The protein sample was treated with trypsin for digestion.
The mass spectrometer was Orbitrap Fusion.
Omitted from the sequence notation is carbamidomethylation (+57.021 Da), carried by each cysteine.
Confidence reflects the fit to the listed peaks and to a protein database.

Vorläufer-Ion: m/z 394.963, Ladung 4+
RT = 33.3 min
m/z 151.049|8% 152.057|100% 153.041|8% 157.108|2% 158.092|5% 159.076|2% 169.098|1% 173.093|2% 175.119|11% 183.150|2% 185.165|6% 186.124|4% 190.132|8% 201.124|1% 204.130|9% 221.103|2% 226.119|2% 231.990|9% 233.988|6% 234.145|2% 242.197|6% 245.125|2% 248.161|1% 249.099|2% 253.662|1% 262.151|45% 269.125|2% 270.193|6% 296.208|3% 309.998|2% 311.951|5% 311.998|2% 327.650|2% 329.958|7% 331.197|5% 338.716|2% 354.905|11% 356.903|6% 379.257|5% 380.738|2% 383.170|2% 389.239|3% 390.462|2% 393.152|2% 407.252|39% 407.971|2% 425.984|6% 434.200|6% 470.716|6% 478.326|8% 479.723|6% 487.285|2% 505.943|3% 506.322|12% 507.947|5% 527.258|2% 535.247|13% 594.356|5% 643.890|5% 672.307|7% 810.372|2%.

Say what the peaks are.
{"y2": 262.151, "b3": 407.252, "y5": 535.247, "b4": 506.322, "y1": 175.119, "b3++": 204.130, "a4": 478.326, "y6": 672.307, "y4": 434.200, "b2": 270.193, "y9++": 479.723, "a2": 242.197, "y9-H2O++": 470.716, "a3": 379.257, "y1-NH3": 158.092, "b7++": 389.239, "y10-H2O++": 527.258, "b6++": 338.716, "y6-H2O++": 327.650, "y2-NH3": 245.125, "p-H2O++++": 390.462, "int GT": 159.076, "y1-H2O": 157.108, "b4++": 253.662}

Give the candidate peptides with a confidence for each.
RIHVIGTQHTGDSR, probability 99%

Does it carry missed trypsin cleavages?
The count is 1, after R1.

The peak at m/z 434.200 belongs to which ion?
That's y4 at m/z 434.200, in other words the last 4 residues (GDSR), charge 1+.